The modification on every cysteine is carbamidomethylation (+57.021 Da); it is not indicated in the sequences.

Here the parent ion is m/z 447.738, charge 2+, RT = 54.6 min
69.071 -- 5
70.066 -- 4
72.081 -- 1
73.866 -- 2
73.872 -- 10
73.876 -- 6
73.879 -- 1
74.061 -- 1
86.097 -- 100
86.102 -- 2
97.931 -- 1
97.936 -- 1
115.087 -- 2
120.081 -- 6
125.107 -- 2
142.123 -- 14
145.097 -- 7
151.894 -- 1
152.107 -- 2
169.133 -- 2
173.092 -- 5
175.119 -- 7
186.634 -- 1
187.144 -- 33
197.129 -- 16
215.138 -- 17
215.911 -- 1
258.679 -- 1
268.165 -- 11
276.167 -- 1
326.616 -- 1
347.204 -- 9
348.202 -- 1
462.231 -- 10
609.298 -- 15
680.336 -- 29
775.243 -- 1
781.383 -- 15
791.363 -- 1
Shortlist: {"ITAFDATR": 0.99}
Intensity explained: 81%; Bond coverage: 7 of 7; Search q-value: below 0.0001; Protein: PurE domain-containing protein (NEMVEDRAFT_v1g142804, A7T273); Species: Nematostella vectensis
Annotation:
69.071 -- 5 [?]
70.066 -- 4 [?]
72.081 -- 1 [?]
73.866 -- 2 [?]
73.872 -- 10 [?]
73.876 -- 6 [?]
73.879 -- 1 [?]
74.061 -- 1 [immonium T]
86.097 -- 100 [immonium L/I]
86.102 -- 2 [?]
97.931 -- 1 [?]
97.936 -- 1 [?]
115.087 -- 2 [?]
120.081 -- 6 [immonium F]
125.107 -- 2 [?]
142.123 -- 14 [?]
145.097 -- 7 [int. TA-28]
151.894 -- 1 [?]
152.107 -- 2 [?]
169.133 -- 2 [?]
173.092 -- 5 [int. TA]
175.119 -- 7 [y1]
186.634 -- 1 [?]
187.144 -- 33 [a2]
197.129 -- 16 [b2-18]
215.138 -- 17 [b2]
215.911 -- 1 [?]
258.679 -- 1 [?]
268.165 -- 11 [b3-18]
276.167 -- 1 [y2]
326.616 -- 1 [?]
347.204 -- 9 [y3]
348.202 -- 1 [?]
462.231 -- 10 [y4]
609.298 -- 15 [y5]
680.336 -- 29 [y6]
775.243 -- 1 [?]
781.383 -- 15 [y7]
791.363 -- 1 [?]

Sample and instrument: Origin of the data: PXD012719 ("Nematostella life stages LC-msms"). Sample organism: Nematostella vectensis. Cleavage enzyme: trypsin. The spectra come from Q Exactive, and fragmentation was by HCD.